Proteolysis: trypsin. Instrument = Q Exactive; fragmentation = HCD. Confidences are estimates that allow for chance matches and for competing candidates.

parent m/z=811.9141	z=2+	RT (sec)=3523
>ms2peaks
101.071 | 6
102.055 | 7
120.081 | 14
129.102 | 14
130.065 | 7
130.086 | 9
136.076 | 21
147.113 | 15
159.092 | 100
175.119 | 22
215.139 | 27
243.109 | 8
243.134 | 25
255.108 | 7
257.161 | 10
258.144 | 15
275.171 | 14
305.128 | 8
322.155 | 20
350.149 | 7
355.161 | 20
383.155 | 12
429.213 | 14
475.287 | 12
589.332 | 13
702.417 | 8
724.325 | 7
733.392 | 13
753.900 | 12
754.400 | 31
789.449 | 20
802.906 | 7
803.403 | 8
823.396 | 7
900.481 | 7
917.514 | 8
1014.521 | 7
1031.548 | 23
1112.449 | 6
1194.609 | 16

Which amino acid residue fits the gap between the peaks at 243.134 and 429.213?
The interval measures 186.079 and matches tryptophan (W), residue mass 186.079.

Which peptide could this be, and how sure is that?
LEWYNQSLNSIQK - secure, 99%

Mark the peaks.
101.071 [Imm-Q]; 102.055 [Imm-E]; 129.102 [y1-H2O]; 130.086 [y1-NH3]; 136.076 [Imm-Y]; 147.113 [y1]; 159.092 [Imm-W]; 215.139 [a2]; 243.109 [NQ internal]; 243.134 [b2]; 257.161 [y2-H2O]; 258.144 [y2-NH3]; 275.171 [y2]; 322.155 [WY-CO internal]; 350.149 [WY internal]; 429.213 [b3]; 475.287 [y4]; 589.332 [y5]; 702.417 [y6]; 789.449 [y7]; 802.906 [precursor-H2O++]; 803.403 [precursor-NH3++]; 900.481 [y8-NH3]; 917.514 [y8]; 1014.521 [y9-NH3]; 1031.548 [y9]; 1194.609 [y10]

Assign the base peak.
m/z 159.092 is identified as Imm-W, representing the immonium ion of tryptophan.

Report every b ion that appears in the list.
b2 and b3.

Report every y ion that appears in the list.
y1, y2, y4, y5, y6, y7, y8, y9 and y10.